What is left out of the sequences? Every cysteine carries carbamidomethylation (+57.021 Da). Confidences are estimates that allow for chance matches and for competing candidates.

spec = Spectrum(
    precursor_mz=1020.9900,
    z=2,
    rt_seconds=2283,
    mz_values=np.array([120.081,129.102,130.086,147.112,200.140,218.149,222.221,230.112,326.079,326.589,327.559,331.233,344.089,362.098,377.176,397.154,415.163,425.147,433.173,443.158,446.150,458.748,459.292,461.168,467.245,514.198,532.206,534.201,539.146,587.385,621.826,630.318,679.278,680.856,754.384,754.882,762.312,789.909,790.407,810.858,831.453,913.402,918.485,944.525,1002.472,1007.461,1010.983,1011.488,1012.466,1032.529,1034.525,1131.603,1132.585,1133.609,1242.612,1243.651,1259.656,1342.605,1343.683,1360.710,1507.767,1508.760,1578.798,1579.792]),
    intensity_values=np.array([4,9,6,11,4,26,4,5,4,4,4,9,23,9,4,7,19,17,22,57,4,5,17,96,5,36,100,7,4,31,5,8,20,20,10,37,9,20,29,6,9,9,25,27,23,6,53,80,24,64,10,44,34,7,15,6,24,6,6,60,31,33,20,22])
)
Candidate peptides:
* CTTVAFTQVNSEDKGALAK with an M+1 precursor - 90%
Elemental formula: C86H142N24O31S | Calculated monoisotopic mass: 2038.9994 Da | Share of listed intensity explained: 49% | Protein match: Large ribosomal subunit protein eL8 (RPL7A, P62424) | Order not fixed by the main ion series: C1-V4, E12-D13, G15-A16
Peaks accounted for: 120.081 Imm-F | 129.102 y1-H2O | 130.086 y1-NH3 | 147.112 y1 | 200.140 y2-H2O | 218.149 y2 | 230.112 int TQ | 331.233 y3 | 446.150 int NSED | 459.292 y5 | 587.385 y6 | 680.856 y13^2 | 754.384 y14^2 | 754.882 y14^2 iso1 | 789.909 y15^2 | 790.407 y15^2 iso1 | 810.858 b15-H2O^2 | 831.453 y8 | 918.485 y9 | 1011.488 precursor-H2O^2 | 1032.529 y10 | 1131.603 y11 | 1259.656 y12 | 1343.683 y13-NH3 | 1360.710 y13 | 1507.767 y14 | 1508.760 y14 iso1 | 1578.798 y15 | 1579.792 y15 iso1

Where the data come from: The sample was obtained from Homo sapiens. Frag. method: HCD.